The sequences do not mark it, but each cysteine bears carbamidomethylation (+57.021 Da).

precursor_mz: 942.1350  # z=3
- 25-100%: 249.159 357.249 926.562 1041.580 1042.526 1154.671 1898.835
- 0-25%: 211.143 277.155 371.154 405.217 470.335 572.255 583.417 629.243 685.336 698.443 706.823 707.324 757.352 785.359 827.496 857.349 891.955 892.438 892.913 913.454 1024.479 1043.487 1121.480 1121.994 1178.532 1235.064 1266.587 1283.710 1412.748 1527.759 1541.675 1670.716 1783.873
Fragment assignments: 211.143 -> int LP; 249.159 -> a2; 277.155 -> b2; 357.249 -> y3; 371.154 -> int PGTD; 405.217 -> b3; 470.335 -> y4; 583.417 -> y5; 629.243 -> int PGTDEE; 698.443 -> y6; 706.823 -> b12^2+; 785.359 -> b6; 827.496 -> y7; 891.955 -> y16^2+; 913.454 -> b7; 926.562 -> y8; 1024.479 -> b8-H2O; 1041.580 -> y9; 1121.480 -> b19^2+; 1154.671 -> y10; 1283.710 -> y11; 1412.748 -> y12; 1527.759 -> y13; 1541.675 -> b13; 1670.716 -> b14; 1898.835 -> b16
Rank 1: YIQENHKEPGTDEELDVEDLLPIK
Conf.: almost certain, 99%
Mods: none
Molecular formula: C124H194N30O45
Monoisotopic mass: 2823.3814 Da
Mass error: +0.6 ppm
Share of listed intensity explained: 77%
Backbone bonds with an ion: 16 of 23
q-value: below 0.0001
Organism: Sordaria macrospora

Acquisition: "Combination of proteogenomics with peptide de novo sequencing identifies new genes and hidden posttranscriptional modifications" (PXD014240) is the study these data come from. The sample comes from Sordaria macrospora. The sample: strain: R19027 (wild type); genotype: wild type; genome: PRJNA391581; material: mycelium; time: 7 days; medium: BMM liquid medium; method: trypsin digestion, pH 8. Protease: trypsin.